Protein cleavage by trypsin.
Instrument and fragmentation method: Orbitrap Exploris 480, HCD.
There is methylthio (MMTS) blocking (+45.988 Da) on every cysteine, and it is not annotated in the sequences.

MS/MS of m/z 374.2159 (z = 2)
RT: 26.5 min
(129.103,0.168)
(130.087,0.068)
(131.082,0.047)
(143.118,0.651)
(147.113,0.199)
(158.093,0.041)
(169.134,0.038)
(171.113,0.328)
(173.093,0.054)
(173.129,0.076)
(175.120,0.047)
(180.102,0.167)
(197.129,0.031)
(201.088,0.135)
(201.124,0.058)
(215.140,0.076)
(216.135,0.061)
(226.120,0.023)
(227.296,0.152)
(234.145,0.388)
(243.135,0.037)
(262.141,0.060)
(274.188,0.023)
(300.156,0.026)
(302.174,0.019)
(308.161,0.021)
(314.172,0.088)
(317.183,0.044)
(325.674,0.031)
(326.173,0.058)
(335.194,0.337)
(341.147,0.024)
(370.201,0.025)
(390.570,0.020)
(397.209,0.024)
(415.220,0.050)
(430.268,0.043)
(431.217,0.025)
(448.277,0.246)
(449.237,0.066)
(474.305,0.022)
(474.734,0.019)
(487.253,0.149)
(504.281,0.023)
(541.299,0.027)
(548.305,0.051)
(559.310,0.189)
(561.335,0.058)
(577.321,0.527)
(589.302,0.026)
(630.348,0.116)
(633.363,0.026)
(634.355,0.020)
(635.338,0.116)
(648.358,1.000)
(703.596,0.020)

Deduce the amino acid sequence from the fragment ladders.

Converting the precursor at m/z 374.2159 (2+) to neutral mass gives 746.417 Da.

y ladder, read from the C-terminal end, beginning with water plus a proton (19.018):
y1 147.113: +128.095 = K
y2 234.145: +87.032 = S
y3 335.194: +101.049 = T
y4 448.277: +113.083 = L/I
y5 577.321: +129.044 = E
y6 648.358: +71.037 = A
Taking the last y ion from MH+ leaves 99.07 = V

Reading the b ions from the N-terminus, with a proton (1.007) as the start:
b2 171.113: +170.106 = tentatively A + V, or G + L/I, order unknown
b3 300.156: +129.043 = E

Peptide match VAELTSK; calc. mass 746.417 Da. These steps cannot tell L from I.

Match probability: 0.99
Explained peaks:
ion	m/z
y6	648.358
a2	143.118
y5	577.321
y2	234.145
y3	335.194
b2	171.113
y4	448.277
y1	147.113
y5-H2O	559.310
y1-H2O	129.103
int(AE)	201.088
y6-H2O	630.348
int(AEL)	314.172
int(LT)	215.140
y1-NH3	130.087
y2-H2O	216.135
int(AE-CO)	173.093
int(AELT)	415.220
y3-H2O	317.183
y4-H2O	430.268
int(EL)	243.135
int(LT-H2O)	197.129
b3	300.156
int(ELTS)	431.217
int(LTS)	302.174